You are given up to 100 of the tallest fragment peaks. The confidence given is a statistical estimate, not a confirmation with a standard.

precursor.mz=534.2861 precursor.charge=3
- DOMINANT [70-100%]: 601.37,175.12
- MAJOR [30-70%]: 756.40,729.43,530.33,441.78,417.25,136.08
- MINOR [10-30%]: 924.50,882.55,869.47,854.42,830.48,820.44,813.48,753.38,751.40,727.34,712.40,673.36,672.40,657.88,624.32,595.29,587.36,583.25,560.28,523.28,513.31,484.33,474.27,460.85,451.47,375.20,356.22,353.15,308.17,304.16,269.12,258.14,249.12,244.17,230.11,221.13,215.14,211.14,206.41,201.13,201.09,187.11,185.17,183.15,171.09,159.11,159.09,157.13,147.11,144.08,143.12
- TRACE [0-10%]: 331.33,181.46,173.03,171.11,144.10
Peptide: GLHSQTFTQALLER (very strong, 99%)
Calculated monoisotopic mass: 1599.8369 Da | Precursor mass error: -0.3 ppm | Explained intensity: 40% | Bond coverage: 10 of 13 | Protein match: Ribosomal biogenesis protein LAS1L (Las1l, A2BE28) | Precursor neutral mass: 1599.836 Da | Order taken from the database: G1-L2, S4-T6
Marked peaks:
143.12 → a2
171.11 → b2
175.12 → y1
304.16 → y2
308.17 → b3
356.22 → y6-H2O²⁺
417.25 → y3
513.31 → y4-NH3
530.33 → y4
601.37 → y5
624.32 → b6
712.40 → y6-NH3
729.43 → y6
753.38 → b7-H2O
830.48 → y7
854.42 → b8-H2O

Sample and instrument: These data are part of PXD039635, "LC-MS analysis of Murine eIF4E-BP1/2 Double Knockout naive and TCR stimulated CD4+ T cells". Taxonomy: Mus musculus. Recorded for this sample: material: CD4+ T cells. The proteins were cleaved with trypsin. The spectra were recorded on Orbitrap Fusion.